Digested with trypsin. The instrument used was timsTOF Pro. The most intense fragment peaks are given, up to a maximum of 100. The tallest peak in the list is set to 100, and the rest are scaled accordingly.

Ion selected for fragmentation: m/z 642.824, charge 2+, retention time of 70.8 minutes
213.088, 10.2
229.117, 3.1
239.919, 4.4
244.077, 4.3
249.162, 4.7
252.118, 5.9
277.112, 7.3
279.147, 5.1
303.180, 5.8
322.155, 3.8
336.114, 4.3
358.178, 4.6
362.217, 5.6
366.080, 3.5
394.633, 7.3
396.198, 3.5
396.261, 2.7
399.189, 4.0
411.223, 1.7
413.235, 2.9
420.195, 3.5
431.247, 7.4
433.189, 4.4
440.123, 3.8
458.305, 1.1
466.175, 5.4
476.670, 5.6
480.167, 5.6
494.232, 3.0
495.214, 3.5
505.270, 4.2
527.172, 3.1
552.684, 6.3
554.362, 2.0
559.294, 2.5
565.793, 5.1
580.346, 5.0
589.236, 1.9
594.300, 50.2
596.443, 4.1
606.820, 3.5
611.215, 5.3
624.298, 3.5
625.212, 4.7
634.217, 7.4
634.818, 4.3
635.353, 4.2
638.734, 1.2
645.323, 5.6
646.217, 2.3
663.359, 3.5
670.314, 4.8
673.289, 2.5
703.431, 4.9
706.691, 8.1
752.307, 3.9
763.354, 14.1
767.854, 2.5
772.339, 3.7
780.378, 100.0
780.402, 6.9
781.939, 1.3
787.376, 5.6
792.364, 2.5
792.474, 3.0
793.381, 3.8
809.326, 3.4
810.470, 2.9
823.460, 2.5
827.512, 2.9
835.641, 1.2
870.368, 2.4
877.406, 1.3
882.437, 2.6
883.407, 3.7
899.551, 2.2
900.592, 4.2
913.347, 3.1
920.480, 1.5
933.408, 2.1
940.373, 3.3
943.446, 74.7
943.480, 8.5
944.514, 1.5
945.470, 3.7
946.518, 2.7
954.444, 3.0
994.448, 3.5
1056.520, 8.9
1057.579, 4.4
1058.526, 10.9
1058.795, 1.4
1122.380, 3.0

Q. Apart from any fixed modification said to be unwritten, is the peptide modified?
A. No.

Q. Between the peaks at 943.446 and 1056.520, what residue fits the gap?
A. It works out to 113.074, which fits leucine or isoleucine (L/I) (residue mass 113.084).

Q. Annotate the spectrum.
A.
b2 229.117
y2 303.180
b4 505.270
y4 594.300
y5-NH3 763.354
y5 780.378
y6 943.446
y7 1056.520

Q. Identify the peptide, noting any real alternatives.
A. DLLYWYQQR
Confidence in the match: 95%
Could also be: none in contention

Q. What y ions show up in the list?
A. y2, y4, y5, y6 and y7.

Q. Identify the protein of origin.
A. Ig-like domain-containing protein (A0A8D0DFX8, Sander lucioperca), residues 55 to 63.

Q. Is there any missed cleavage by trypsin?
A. No missed sites.

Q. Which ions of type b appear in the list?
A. b2 and b4.